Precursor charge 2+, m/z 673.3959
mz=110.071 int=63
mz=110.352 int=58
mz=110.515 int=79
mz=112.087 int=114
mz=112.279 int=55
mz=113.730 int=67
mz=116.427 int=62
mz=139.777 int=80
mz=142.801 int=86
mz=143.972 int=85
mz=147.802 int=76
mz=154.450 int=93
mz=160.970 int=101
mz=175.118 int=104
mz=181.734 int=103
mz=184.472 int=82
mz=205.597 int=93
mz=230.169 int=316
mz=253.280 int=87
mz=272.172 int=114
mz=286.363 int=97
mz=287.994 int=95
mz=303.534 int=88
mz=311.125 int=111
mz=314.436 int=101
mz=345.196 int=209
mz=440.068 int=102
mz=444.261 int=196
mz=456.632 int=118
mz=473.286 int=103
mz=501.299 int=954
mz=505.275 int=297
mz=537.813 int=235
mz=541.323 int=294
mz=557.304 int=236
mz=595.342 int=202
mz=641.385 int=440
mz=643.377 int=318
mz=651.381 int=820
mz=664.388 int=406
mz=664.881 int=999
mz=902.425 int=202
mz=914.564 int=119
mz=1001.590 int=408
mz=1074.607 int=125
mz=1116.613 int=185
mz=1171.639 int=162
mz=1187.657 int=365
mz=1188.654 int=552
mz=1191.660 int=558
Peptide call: (+229.16)-DSK(+229.16)PSTPR
Estimated confidence: probable, 95%
Protein: Nucleophosmin (NPM1, A0ABI7YET5)
Observed mass: 1344.777 Da
Peak labels: 664.881 prec-NH3++, 501.299 y7++, 1001.590 y7, 664.388 prec-H2O++, 230.169 cleaved tag, 557.304 y5, 537.813 b6++, 345.196 b1, 1074.607 b6, 914.564 y6, 112.087 Imm-R-NH3, 272.172 y2, 175.118 y1

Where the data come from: The material is from Felis catus. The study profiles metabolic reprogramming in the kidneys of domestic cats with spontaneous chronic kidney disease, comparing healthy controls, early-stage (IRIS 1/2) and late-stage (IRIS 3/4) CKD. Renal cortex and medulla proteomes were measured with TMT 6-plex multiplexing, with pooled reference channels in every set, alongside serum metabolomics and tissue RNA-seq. The sample: material: kidney cortex. Digested with trypsin. Spectrometer: Orbitrap Fusion Lumos.